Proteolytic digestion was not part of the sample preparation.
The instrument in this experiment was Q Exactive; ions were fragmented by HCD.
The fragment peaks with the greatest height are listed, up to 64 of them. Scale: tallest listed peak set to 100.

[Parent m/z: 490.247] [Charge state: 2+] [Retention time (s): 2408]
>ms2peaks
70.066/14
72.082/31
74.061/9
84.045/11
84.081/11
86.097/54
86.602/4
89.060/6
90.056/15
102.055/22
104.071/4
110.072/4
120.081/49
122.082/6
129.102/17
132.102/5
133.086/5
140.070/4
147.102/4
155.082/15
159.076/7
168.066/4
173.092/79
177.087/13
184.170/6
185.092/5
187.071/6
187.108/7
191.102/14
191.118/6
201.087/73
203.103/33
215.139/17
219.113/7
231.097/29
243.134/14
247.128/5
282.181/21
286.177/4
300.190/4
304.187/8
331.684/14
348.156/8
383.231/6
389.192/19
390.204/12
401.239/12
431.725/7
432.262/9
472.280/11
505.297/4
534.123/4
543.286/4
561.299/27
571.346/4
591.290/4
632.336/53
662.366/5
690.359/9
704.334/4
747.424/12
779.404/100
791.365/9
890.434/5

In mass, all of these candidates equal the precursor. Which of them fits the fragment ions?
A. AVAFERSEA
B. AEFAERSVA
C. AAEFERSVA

The answer is B. Matches among the b and y ions: 2 for A, 11 for B and 6 for C.

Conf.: very high
Peak assignments:
- imm. V, 72.08
- imm. E-H2O, 84.05
- y1, 90.06
- imm. E, 102.06
- imm. F, 120.08
- a2, 173.09
- internal SV, 187.11
- internal FA-CO, 191.12
- b2, 201.09
- internal FA, 219.11
- b3, 348.16
- y7 2+, 390.20
- y4, 432.26
- y5-H2O, 543.29
- y5, 561.30
- y6, 632.34
- b6, 704.33
- y7, 779.40
- b7, 791.37
- b8, 890.43